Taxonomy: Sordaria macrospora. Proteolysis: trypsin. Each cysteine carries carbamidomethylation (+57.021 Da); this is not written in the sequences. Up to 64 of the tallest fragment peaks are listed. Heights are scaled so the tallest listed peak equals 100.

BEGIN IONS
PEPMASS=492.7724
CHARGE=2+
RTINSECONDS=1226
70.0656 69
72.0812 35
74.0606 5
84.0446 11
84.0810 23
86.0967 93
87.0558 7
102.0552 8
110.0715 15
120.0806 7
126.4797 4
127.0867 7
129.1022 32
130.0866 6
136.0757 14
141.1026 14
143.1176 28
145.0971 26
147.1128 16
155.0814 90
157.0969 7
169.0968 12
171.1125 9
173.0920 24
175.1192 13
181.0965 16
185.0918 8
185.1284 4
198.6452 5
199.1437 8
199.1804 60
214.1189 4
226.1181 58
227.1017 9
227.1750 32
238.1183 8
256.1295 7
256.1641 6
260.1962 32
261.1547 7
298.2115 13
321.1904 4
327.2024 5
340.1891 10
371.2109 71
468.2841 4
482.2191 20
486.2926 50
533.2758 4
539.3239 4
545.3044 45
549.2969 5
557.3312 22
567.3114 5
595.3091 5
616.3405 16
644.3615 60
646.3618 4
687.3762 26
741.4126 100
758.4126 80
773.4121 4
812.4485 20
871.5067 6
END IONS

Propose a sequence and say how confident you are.
ATAPSAPELK 99%

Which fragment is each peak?
741.4126 y_7 | 86.0967 immonium L/I | 155.0814 b_2-H2O | 371.2109 y_7^2 | 70.0656 immonium P | 644.3615 y_6 | 226.1181 b_3-H2O | 486.2926 y_4 | 260.1962 y_2 | 129.1022 y_1-H2O | 145.0971 a_2 | 173.0920 b_2 | 84.0810 immonium K-NH3 | 557.3312 y_5 | 812.4485 y_8 | 147.1128 y_1 | 141.1026 int AP-CO | 169.0968 int AP | 84.0446 immonium E-H2O | 340.1891 int PEL | 227.1017 int PE | 185.0918 int PS | 102.0552 immonium E | 238.1183 int APS-H2O | 256.1295 int APS | 157.0969 int PS-CO | 130.0866 y_1-NH3 | 74.0606 immonium T | 595.3091 int PSAPEL | 468.2841 y_4-H2O | 539.3239 y_5-H2O
Probably mixed in: ILAAAPATTR, charge 2, m/z 492.80; its peaks: 175.1192 y_1 | 227.1750 b_2 | 298.2115 b_3 | 545.3044 y_5 | 616.3405 y_6 | 687.3762 y_7 | 758.4126 y_8